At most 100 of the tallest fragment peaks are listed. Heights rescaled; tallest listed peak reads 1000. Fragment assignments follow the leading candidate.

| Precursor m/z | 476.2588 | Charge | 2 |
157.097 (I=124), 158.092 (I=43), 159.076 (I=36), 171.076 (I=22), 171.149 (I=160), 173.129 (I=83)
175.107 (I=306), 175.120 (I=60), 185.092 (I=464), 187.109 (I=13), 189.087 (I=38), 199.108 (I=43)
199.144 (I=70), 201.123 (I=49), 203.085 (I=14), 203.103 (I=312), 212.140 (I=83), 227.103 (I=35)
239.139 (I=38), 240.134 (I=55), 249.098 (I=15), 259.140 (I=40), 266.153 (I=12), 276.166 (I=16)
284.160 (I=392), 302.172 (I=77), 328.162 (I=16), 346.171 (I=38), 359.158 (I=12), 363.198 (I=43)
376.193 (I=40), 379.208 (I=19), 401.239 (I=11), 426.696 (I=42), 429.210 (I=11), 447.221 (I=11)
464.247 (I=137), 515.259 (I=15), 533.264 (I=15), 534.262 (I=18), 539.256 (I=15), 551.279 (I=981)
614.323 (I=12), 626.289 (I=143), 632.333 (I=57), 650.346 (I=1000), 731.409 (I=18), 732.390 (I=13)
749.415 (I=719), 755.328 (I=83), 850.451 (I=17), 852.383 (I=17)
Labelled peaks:
175.12,y1
276.17,y2
363.20,y3
464.25,y4
551.28,y5
650.35,y6
749.42,y7
203.10,b2
302.17,b3
401.24,b4
158.09,y1-NH3
259.14,y2-NH3
346.17,y3-NH3
447.22,y4-NH3
533.26,y5-H2O
632.33,y6-H2O
731.41,y7-H2O
732.39,y7-NH3
185.09,b2-H2O
284.16,b3-H2O
175.11,a2
171.08,int(ST-H2O)
171.15,int(VV-CO)
173.13,int(TV-CO)
187.11,int(VS)
189.09,int(ST)
199.14,int(VV)
201.12,int(TV)
Peptide call: TTVVSTSTR - very high, 99%
Modified residues: none
Chemical formula: C38H70N12O16
Precursor mass error: -0.2 ppm
Observed mass: 950.503 Da
Order taken from the database: none

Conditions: Digestion enzyme: trypsin. Measurements were performed with Q Exactive as the instrument.